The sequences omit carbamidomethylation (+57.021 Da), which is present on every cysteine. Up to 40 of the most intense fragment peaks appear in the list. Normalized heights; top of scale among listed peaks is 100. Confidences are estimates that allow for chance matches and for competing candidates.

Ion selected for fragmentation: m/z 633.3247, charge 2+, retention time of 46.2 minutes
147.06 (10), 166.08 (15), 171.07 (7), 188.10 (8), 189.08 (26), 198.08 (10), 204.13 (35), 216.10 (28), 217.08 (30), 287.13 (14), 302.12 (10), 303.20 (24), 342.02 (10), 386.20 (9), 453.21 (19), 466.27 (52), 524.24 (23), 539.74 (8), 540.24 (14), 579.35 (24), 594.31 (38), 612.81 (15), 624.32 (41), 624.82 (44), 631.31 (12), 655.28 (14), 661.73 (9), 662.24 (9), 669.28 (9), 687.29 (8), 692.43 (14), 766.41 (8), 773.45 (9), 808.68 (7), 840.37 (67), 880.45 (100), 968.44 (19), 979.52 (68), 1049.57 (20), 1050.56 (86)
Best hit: SEENNIIYVGK [firm, 99%]
Mods: none; Explained intensity: 34%; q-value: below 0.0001; Protein: DNA/RNA-binding protein Alba (albA, A0A1N5TRA8); Protein positions: 2-12; Order not fixed by the main ion series: S1-E2, E3-N5, G10-K11
What each peak is:
204.13	y2
303.20	y3
466.27	y4
579.35	y5
692.43	y6
1049.57	y9
217.08	b2
687.29	b6
669.28	b6-H2O
189.08	a2
624.32	p-H2O^2
624.82	p-NH3^2
Further peaks fit a co-eluting peptide: NTAVNDITYVR [z=2] - b2 216.10, b3 287.13, b4 386.20, y6 766.41, y7 880.45, y8 979.52, y9 1050.56

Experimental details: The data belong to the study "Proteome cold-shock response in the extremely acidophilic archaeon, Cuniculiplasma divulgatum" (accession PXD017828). The analysed material came from Cuniculiplasma divulgatum. Recorded for this sample: strain: S5 (JCM 30642T); material: cells; medium: modified DSMZ medium 88. Digestion enzyme: trypsin.